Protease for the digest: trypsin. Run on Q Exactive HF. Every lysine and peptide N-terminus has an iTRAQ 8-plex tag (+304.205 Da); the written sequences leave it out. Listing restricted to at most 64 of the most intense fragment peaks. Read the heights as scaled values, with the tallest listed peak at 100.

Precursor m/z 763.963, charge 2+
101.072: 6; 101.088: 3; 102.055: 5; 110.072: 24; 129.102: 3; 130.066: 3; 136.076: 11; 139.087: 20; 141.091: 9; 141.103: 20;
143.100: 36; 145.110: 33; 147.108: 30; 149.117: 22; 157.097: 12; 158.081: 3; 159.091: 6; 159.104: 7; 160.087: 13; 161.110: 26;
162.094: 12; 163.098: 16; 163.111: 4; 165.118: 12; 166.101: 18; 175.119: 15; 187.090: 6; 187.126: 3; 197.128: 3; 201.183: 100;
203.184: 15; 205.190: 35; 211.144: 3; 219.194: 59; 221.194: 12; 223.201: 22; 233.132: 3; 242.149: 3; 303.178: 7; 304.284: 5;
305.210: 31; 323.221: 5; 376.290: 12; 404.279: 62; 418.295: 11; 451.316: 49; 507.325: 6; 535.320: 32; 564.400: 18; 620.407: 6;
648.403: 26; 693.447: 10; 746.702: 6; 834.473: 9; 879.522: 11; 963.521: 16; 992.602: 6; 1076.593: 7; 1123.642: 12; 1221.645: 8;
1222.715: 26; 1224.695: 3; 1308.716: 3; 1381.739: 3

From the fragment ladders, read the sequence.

Since the precursor at m/z 763.963 has charge 2+, its neutral mass is 1525.911 Da.

y ladder, starting at 19.018 for water plus a proton, read from the C-terminus:
y1 451.316: +432.298 = K(+304.21)
y2 564.400: +113.084 = L/I
y3 693.447: +129.047 = E
y4 879.522: +186.075 = W
y5 992.602: +113.080 = L/I
y6 1123.642: +131.040 = M
Intact peptide (MH+) less the final y ion: 403.28 = V with the terminal +304.21

b series, N-terminal end first, starting from the mass of a proton (1.007):
b1 404.279: +403.272 = V with the terminal +304.21
b2 535.320: +131.041 = M
b3 648.403: +113.083 = L/I
b4 834.473: +186.070 = W
b5 963.521: +129.048 = E
From the last b ion up to MH+ less water: 545.39 = a gap that fits K(+304.21) + L/I (order open)

So the match is VMLWELK, and its mass works out to 1525.915 Da. Caveat: nothing in these steps tells L from I.

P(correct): 99%
Peak identities: 451.316 is y1, 564.400 is y2, 693.447 is y3, 879.522 is y4, 992.602 is y5, 1123.642 is y6, 404.279 is b1, 535.320 is b2, 648.403 is b3, 834.473 is b4, 963.521 is b5, 507.325 is a2, 620.407 is a3, 102.055 is imm(E), 159.091 is imm(W), 305.210 is cleaved tag